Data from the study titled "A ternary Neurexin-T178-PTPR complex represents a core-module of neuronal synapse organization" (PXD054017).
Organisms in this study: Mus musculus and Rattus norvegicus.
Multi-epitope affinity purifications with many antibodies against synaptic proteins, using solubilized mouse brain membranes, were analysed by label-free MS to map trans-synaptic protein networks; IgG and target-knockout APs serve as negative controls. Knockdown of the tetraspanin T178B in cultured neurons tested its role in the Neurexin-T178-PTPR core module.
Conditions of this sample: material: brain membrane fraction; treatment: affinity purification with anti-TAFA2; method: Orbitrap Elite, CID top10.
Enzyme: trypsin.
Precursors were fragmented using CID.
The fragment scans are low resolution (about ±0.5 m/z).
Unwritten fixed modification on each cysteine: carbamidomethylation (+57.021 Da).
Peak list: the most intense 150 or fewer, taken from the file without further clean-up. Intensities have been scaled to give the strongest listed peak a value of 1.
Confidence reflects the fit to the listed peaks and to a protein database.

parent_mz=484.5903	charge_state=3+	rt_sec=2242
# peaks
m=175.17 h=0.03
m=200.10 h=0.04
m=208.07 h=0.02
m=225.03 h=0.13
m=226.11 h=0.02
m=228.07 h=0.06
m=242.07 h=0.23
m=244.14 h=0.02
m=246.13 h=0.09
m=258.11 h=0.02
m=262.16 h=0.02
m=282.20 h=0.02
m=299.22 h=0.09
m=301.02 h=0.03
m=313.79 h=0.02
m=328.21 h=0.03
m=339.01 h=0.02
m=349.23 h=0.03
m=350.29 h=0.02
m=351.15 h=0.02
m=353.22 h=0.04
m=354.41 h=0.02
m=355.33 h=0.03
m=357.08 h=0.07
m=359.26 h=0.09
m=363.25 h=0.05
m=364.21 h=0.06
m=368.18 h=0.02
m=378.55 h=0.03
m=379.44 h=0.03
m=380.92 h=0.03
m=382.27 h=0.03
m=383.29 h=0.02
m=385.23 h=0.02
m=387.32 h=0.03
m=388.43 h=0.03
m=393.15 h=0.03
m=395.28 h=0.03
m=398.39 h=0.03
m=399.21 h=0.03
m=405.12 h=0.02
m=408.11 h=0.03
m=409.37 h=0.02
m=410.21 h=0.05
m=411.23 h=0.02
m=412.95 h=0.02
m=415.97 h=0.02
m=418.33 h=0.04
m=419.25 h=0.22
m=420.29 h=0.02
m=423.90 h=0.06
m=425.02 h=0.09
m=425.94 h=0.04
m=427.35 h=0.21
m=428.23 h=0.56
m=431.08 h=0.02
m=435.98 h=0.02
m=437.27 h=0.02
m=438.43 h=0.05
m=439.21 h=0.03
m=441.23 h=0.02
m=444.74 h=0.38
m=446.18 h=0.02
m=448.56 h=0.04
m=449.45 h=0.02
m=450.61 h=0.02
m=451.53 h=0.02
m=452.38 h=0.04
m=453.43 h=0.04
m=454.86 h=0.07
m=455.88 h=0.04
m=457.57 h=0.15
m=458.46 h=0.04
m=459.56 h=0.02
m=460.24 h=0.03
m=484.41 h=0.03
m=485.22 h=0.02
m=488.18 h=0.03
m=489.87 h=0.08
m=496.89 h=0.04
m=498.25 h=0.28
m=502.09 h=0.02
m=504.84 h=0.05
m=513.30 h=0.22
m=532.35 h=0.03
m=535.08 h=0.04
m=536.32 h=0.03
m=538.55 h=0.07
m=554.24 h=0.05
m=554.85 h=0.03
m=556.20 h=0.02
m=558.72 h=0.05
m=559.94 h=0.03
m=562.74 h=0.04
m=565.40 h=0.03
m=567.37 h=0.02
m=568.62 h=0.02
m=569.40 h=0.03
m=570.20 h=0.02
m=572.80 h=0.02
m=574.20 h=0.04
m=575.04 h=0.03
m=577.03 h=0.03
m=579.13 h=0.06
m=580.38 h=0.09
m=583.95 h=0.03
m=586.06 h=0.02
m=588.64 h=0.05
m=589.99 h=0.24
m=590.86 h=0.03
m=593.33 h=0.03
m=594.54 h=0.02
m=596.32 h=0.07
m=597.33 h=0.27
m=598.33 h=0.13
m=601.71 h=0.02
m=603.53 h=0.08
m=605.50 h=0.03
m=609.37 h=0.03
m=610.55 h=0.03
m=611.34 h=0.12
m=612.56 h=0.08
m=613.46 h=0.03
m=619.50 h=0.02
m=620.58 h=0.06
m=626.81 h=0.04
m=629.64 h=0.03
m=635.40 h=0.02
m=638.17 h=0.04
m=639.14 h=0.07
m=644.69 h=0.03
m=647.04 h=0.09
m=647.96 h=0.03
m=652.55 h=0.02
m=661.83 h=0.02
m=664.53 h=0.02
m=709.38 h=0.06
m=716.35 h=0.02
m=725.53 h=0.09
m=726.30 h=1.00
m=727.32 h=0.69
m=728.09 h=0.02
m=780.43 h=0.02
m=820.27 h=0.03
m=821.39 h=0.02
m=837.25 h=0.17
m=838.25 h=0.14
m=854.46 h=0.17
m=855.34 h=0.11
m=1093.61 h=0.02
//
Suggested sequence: AQQVAVQEQE(-18.01)IAR
Estimated probability: 0.80
Runners-up: AQQVAVQE(-18.01)QEIAR (prob. 0.05)
Explained peaks (top candidate): 175.17 (y1+), 200.10 (b2+), 246.13 (y2+), 299.22 (b6++), 328.21 (b3+), 359.26 (y3+), 427.35 (b4+), 498.25 (b5+), 513.30 (y9++), 580.38 (y5-H2O+ or b6-NH3+), 597.33 (b6+), 598.33 (y5+), 725.53 (b7+), 854.46 (b8+), 1093.61 (b10+)